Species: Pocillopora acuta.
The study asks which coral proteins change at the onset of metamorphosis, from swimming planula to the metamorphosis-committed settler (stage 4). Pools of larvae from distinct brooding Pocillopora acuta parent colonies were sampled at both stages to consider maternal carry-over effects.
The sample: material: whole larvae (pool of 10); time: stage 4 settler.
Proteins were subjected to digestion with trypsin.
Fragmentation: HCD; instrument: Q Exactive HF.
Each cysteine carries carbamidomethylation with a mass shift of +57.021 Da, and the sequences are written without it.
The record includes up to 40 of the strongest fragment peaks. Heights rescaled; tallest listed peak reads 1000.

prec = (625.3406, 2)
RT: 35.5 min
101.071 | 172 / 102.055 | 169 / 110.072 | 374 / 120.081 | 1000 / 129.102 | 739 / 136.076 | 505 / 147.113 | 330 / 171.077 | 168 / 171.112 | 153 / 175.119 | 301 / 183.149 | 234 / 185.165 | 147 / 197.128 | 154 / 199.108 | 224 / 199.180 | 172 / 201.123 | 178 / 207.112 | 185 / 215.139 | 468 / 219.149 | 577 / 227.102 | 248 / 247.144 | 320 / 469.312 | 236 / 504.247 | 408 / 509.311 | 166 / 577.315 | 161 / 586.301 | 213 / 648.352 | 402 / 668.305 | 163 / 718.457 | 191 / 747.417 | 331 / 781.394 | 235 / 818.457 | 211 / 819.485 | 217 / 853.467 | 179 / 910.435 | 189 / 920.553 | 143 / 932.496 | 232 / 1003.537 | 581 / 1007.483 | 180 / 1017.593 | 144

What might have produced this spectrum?
FVANAVALAMSR (very strong, 99%)

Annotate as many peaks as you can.
175.12 [y1+] | 577.32 [y5+] | 648.35 [y6+] | 747.42 [y7+] | 818.46 [y8+] | 932.50 [y9+] | 1003.54 [y10+] | 247.14 [b2+] | 219.15 [a2+] | 120.08 [immonium F]

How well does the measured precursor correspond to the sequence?
By calculation the m/z is 625.3397, which means an error of +1.4 ppm.

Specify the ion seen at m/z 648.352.
Peak m/z 648.352 -> y6+: the last 6 residues (ALAMSR), charge 1+.

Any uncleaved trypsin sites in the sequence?
Count: 0.